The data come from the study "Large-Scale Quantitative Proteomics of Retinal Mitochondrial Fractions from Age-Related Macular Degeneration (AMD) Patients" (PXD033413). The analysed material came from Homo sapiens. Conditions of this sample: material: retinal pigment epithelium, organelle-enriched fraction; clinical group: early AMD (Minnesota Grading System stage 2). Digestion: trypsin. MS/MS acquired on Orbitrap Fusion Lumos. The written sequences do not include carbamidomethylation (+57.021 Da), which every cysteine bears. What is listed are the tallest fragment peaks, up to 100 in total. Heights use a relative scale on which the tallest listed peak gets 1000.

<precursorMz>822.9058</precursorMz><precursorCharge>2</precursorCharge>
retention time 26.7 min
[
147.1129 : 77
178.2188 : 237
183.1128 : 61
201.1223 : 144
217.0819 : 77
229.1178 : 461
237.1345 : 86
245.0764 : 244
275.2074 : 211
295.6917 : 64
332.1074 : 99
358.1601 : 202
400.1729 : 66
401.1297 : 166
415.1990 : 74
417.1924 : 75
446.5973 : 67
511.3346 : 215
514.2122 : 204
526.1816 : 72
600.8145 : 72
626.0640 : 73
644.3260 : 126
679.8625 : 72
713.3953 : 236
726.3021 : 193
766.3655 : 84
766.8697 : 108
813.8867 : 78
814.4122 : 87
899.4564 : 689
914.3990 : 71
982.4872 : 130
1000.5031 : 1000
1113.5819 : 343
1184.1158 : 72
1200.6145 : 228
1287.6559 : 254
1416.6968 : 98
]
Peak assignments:
147.11,y1
275.21,y2
511.33,y4
713.40,y6
899.46,y8
1000.50,y9
1113.58,y10
1200.61,y11
600.81,y11++
1287.66,y12
644.33,y12++
1416.70,y13
766.37,y14++
229.12,b2
358.16,b3
982.49,y9-H2O
514.21,b5-H2O
914.40,b9-H2O
201.12,a2
217.08,int ES
237.13,int HV
245.08,int DE
332.11,int DES
766.87,y14++ M+1
Best hit: IDESSLTGESDHVKK (99%)
Modified residues: none | Formula: C68H113N19O28 | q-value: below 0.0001 | Order taken from the database: G8-E9, S10-D11, H12-V13